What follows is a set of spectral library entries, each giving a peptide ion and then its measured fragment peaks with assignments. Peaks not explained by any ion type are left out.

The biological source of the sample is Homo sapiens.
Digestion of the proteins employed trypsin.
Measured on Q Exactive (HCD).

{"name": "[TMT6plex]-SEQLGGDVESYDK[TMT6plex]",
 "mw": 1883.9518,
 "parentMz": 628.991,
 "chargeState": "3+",
 "mz": [136.076,201.124,229.118,230.077,230.170,317.202,343.161,376.275,418.248,446.244,491.302,546.306,574.303,654.364,659.389,687.387,741.397,744.408,801.429,852.430,870.438,916.456,1015.526,1213.583],
 "i": [0.276,0.046,0.050,0.129,0.618,0.058,0.057,0.831,0.046,0.261,0.610,0.069,0.696,0.229,0.077,0.287,0.352,0.117,0.119,0.075,0.209,1.000,0.064,0.046],
 "label": ["Y immonium","int VE-CO","int VE","int GGD","intact tag","b1","int LGGD","y1","a2","b2","y2","a3","b3","y3","a4","b4","y4","b5","b6","y5-H2O","y5","b7","b8","b10-H2O"]}
Estimated probability: 99%

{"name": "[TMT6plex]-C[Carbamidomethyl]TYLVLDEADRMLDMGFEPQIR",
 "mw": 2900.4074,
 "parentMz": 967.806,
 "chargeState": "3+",
 "mz": [120.081,175.119,226.119,230.170,362.205,390.201,496.288,513.314,654.312,746.873,767.396,783.389,866.465,904.426,962.970,977.488,1092.514,1094.577,1336.637],
 "i": [0.303,0.378,0.287,1.000,0.203,0.265,0.275,0.959,0.328,0.409,0.523,0.498,0.449,0.346,0.537,0.861,0.198,0.360,0.210],
 "label": ["F immonium","y1","int PQ","intact tag","a1","b1","y4-NH3","y4","b3","y12²⁺","b4","b11²⁺","b5","y15²⁺","b14²⁺","y8","y9","b7","y11"]}
Estimated probability: 99%

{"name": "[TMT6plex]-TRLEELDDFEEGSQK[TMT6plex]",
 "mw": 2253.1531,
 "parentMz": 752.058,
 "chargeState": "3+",
 "mz": [120.081,230.170,277.118,376.275,429.748,486.290,504.334,543.803,591.366,601.316,648.388,674.849,712.418,739.372,759.421,777.431,803.892,841.460,858.486,906.473,1053.542,1086.602,1168.562,1184.606,1201.623,1348.690],
 "i": [0.128,0.405,0.029,0.345,0.134,0.034,0.120,0.437,0.146,1.000,0.409,0.164,0.078,0.151,0.099,0.259,0.104,0.084,0.035,0.096,0.087,0.070,0.035,0.065,0.201,0.038],
 "label": ["F immonium","intact tag","int FE","y1","b5²⁺","b6²⁺","y2","b7²⁺","y3","b8²⁺","y4","b9²⁺","b4-NH3","b10²⁺","y5-H2O","y5","b11²⁺","b5-NH3","b5","y6","y7","b7","y8","b8-NH3","b8","b9"]}
Estimated probability: 99%